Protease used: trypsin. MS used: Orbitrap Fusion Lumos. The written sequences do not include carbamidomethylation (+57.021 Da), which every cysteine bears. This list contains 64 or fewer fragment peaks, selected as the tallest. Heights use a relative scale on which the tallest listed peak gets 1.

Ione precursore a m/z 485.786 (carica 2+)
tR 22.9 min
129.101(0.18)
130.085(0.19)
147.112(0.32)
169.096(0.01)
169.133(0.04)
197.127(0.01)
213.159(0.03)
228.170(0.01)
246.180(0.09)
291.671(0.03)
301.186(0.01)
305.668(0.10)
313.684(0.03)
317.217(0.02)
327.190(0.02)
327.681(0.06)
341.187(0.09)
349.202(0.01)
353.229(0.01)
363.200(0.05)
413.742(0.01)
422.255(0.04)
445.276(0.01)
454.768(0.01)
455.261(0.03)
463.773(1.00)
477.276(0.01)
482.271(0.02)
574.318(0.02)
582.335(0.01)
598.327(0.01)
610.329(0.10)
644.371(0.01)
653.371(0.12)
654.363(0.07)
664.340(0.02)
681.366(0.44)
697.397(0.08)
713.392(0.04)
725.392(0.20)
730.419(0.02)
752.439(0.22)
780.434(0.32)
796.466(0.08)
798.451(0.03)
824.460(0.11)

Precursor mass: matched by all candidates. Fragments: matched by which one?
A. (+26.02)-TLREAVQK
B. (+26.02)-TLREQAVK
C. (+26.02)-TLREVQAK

B, sequence (+26.02)-TLREQAVK. Series b and y, matched ions: 6 for A, 11 for B and 6 for C.

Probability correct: 0.85
Fragment matches: 147.11 -> y1, 725.39 -> b6, 130.09 -> y1-NH3, 129.10 -> y1-H2O, 824.46 -> b7, 246.18 -> y2, 796.47 -> a7, 697.40 -> a6, 327.68 -> b5++, 363.20 -> b6++, 422.26 -> y7++, 713.39 -> y6-NH3, 213.16 -> a2, 317.22 -> y3, 574.32 -> y5, 730.42 -> y6, 228.17 -> y2-H2O, 413.74 -> y7-NH3++, 445.28 -> y4, 477.28 -> p-NH3++